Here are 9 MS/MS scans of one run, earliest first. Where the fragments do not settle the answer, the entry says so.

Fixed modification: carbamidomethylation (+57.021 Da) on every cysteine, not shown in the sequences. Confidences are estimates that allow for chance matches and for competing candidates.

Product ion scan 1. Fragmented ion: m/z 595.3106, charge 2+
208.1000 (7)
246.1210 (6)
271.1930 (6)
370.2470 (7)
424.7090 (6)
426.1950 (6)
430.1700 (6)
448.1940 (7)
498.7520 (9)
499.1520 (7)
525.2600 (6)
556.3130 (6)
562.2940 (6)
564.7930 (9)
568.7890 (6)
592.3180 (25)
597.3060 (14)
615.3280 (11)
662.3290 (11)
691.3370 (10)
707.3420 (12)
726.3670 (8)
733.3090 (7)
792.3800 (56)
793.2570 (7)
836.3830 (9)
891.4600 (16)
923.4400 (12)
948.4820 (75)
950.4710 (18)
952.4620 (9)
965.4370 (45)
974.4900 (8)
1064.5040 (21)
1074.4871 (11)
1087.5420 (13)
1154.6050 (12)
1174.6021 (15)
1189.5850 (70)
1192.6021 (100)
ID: none found
Measured neutral mass: 1188.607 Da

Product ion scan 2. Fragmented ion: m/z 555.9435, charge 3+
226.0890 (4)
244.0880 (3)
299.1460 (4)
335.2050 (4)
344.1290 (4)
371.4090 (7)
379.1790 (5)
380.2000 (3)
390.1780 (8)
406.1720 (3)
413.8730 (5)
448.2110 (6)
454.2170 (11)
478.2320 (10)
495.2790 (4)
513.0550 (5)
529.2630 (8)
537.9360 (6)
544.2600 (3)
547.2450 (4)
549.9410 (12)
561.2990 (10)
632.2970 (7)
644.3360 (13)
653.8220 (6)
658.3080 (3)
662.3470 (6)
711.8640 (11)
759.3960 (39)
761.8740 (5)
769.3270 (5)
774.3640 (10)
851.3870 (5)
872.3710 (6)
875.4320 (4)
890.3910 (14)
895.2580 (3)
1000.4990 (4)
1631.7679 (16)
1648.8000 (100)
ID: QDVSSKFDPTTANQK (prob. 90%)
Share of listed intensity explained: 39%; Protein's organism: Flavobacterium johnsoniae; Measured neutral mass: 1664.809 Da; Residues the ladder does not order: Q1-D2, V3-D8, T11-K15
Peak labels: 561.2990: y5; 662.3470: y6; 759.3960: y7; 380.2000: y7²⁺; 711.8640: y13²⁺; 244.0880: b2; 454.2170: b8²⁺; 644.3360: y6-H2O; 653.8220: y12-NH3²⁺; 774.3640: b7-H2O; 890.3910: b8-NH3; 544.2600: b10-H2O²⁺; 549.9410: precursor-H2O³⁺; 478.2320: internal SKFD

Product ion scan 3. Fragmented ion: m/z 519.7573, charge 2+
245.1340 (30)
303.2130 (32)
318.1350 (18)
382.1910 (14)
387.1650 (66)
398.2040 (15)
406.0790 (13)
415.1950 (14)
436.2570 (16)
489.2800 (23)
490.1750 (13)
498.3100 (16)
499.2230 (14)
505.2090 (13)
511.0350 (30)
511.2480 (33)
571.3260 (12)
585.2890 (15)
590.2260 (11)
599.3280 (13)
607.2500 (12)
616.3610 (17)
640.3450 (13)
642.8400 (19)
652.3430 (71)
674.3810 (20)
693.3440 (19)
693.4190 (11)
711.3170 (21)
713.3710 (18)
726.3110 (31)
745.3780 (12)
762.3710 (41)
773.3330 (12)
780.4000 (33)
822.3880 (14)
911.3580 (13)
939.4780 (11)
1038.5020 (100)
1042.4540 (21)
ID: [-17.0265]-QFQYADKR (prob. 98%)
Share of listed intensity explained: 41%; Protein's organism: Flavobacterium johnsoniae; Measured neutral mass: 1037.500 Da; Residues the ladder does not order: Q1-F2, A5-D6, K7-R8
Peak labels: 303.2130: y2; 489.2800: y4; 652.3430: y5; 780.4000: y6; 387.1650: b3; 382.1910: y6-NH3²⁺; 511.2480: precursor-NH3²⁺; 1038.5020: precursor

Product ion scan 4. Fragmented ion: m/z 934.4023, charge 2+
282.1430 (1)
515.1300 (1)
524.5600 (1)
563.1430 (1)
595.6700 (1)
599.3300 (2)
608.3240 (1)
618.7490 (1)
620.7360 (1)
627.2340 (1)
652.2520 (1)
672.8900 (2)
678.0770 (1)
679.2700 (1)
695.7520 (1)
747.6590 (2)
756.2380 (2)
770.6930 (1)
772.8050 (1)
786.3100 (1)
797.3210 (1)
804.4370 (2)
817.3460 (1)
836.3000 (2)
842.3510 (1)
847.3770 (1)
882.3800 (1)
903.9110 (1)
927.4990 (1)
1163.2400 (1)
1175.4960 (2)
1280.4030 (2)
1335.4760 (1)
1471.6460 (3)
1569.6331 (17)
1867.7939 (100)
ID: NAIPHCDSFEDNGYTK (prob. 60%)
Measured neutral mass: 1866.790 Da
Peak labels: 1175.4960: y10; 1569.6331: y13; 282.1430: b3-NH3; 1867.7939: precursor

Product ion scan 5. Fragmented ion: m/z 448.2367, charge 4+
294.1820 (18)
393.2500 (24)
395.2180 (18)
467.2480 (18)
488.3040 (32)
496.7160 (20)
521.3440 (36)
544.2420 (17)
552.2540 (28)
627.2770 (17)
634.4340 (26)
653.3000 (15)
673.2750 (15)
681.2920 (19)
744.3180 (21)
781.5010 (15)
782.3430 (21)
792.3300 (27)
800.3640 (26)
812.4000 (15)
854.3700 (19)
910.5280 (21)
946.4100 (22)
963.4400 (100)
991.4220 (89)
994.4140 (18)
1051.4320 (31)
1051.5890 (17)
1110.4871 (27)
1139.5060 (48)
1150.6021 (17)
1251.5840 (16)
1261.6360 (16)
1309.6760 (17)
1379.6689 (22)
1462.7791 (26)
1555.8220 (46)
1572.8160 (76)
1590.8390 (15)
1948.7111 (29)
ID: QAEEEREHFLKVFK (prob. 90%)
Share of listed intensity explained: 38%; Protein's organism: Flavobacterium johnsoniae; Measured neutral mass: 1788.918 Da; Residues the ladder does not order: Q1-A2, E3-H8, F13-K14
Peak labels: 294.1820: y2; 393.2500: y3; 521.3440: y4; 634.4340: y5; 781.5010: y6; 1590.8390: y12; 1572.8160: y12-H2O; 854.3700: b7-H2O; 991.4220: b8-H2O; 496.7160: b8-NH3²⁺; 1251.5840: b10-H2O; 1379.6689: b11-H2O; 544.2420: internal EEER; 552.2540: internal EREH

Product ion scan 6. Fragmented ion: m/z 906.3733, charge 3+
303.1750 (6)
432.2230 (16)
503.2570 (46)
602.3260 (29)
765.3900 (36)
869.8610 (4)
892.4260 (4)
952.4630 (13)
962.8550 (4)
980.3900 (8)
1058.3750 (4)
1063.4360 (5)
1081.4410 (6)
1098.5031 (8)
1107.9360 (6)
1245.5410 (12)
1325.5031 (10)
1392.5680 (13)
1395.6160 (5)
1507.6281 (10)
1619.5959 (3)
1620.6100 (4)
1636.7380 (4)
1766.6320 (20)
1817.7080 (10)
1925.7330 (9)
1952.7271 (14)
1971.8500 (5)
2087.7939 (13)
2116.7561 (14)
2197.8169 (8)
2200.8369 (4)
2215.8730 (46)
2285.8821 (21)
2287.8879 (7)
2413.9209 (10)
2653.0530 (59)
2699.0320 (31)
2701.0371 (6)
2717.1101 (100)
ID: CRAENDYATEDFM[+15.9949]M[+15.9949]WYVAEQR (prob. 99%)
Share of listed intensity explained: 59%; Protein's organism: Flavobacterium johnsoniae; Measured neutral mass: 2716.098 Da; Residues the ladder does not order: C1-D6, Y7-A8, Q20-R21
Peak labels: 303.1750: y2; 432.2230: y3; 503.2570: y4; 602.3260: y5; 765.3900: y6; 1098.5031: y8; 1245.5410: y9; 1507.6281: y11; 1971.8500: y15; 980.3900: b8; 1081.4410: b9; 1325.5031: b11; 1619.5959: b13; 1766.6320: b14; 1952.7271: b15; 1107.9360: b17²⁺; 2285.8821: b18; 1063.4360: b9-H2O; 2197.8169: b17-NH3; 2717.1101: precursor; 1620.6100: b13+i

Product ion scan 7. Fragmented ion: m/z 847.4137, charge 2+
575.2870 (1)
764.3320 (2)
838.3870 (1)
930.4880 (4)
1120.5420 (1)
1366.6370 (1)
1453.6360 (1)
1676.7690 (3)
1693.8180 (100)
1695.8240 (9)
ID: KISMDELINQMDEK (prob. 60%)
Measured neutral mass: 1692.813 Da
Peak labels: 764.3320: y6; 575.2870: b5; 930.4880: b8; 1693.8180: precursor

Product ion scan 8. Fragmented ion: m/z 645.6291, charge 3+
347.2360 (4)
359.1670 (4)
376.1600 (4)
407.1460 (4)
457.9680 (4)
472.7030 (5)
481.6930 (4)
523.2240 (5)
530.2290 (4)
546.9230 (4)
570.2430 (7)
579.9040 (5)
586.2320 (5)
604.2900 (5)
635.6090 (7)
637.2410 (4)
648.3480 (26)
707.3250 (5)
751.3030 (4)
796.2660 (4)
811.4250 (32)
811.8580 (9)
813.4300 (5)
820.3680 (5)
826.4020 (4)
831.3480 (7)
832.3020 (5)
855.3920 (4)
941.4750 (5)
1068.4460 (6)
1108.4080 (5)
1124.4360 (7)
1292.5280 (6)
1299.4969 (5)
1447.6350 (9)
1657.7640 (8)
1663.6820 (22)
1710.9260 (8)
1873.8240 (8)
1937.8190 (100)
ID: unassigned
Measured neutral mass: 1933.865 Da

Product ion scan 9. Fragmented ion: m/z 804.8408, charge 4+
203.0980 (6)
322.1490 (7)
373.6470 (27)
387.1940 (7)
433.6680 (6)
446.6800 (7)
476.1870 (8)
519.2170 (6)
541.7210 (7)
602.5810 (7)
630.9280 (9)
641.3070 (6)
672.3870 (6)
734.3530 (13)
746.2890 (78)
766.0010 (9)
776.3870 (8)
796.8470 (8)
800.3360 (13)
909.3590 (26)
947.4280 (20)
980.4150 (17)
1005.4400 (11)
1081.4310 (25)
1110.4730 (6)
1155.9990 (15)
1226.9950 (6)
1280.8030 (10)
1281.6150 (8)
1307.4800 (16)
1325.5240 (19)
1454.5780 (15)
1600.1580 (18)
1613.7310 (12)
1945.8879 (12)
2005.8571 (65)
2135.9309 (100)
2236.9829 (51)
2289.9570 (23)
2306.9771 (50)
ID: CRAENDYATEDFMM[+15.9949]WYVAEQREEEK (prob. 75%); CRAENDYATEDFM[+15.9949]MWYVAEQREEEK (prob. 15%)
These differ only in where the modification sits.
Protein's organism: Flavobacterium johnsoniae; Measured neutral mass: 3215.334 Da
Peak labels, assuming the first: 947.4280: y7; 1613.7310: y12; 2135.9309: y16; 2236.9829: y17; 746.2890: b6; 373.6470: b6²⁺; 909.3590: b7; 1081.4310: b9; 1325.5240: b11; 387.1940: y3-H2O; 1110.4730: y17-NH3²⁺; 2289.9570: y18-H2O; 1307.4800: b11-H2O; 1454.5780: b12-H2O; 800.3360: precursor-H2O⁴⁺

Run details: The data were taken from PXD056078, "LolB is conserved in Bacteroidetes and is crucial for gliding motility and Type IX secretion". Sample: Flavobacterium johnsoniae. Proteolysis was carried out with trypsin. The measurements were made on timsTOF Pro.